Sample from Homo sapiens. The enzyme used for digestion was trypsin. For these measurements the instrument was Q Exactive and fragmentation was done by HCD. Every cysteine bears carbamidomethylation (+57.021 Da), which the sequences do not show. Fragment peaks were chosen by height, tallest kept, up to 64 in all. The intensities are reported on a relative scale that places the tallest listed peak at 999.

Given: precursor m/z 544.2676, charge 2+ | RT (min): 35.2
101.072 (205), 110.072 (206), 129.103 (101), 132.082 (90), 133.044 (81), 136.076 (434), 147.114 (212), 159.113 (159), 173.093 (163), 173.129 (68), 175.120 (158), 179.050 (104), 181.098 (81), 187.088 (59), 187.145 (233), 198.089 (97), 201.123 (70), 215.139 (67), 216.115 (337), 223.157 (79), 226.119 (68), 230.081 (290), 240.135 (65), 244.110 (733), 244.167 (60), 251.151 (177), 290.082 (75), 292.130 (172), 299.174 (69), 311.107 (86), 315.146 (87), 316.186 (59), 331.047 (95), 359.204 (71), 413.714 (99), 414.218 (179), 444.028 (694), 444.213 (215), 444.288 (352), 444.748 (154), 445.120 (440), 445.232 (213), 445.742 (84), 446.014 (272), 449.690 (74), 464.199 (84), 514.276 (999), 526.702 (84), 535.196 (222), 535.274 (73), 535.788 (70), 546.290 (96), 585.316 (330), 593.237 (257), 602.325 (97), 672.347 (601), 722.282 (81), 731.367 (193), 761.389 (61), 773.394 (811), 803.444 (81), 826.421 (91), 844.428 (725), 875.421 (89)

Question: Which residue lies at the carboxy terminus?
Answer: It is arginine (R).

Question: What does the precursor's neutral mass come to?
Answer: First m/z − 1.00728, then × 2: 1086.521 Da.

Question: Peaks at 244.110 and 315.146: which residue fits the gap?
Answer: Gap 71.036: alanine (A), residue mass 71.037.

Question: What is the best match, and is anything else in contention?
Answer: GWATSAPGNAR [99%]

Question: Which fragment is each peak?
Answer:
175.12  y1
216.12  a2
226.12  internal APG
244.11  b2
315.15  b3
413.71  y9-H2O²⁺
514.28  y5
585.32  y6
672.35  y7
773.39  y8
826.42  y9-H2O
844.43  y9

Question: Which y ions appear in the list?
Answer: y1, y5, y6, y7, y8 and y9.

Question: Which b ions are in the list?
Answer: b2 and b3.